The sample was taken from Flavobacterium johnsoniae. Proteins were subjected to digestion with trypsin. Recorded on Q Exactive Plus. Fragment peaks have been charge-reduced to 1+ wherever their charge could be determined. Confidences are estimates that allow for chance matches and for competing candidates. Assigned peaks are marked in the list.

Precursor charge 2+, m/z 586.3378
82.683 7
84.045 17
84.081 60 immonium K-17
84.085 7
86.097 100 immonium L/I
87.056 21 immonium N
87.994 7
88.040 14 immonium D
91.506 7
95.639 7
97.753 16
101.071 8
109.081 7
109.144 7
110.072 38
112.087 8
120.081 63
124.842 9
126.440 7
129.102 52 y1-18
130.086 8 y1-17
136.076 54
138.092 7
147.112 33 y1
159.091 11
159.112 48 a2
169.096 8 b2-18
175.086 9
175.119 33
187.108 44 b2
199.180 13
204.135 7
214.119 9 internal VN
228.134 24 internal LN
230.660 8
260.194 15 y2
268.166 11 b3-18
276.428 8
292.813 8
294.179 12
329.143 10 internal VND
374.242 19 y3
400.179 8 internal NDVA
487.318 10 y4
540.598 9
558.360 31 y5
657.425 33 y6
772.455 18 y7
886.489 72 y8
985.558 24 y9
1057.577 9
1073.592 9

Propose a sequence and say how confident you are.
#1 VSVNDVALNLK (confidence 0.99)

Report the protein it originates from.
ATP-binding protein (Fjoh_4097, A5FCF9), residues 592 to 602.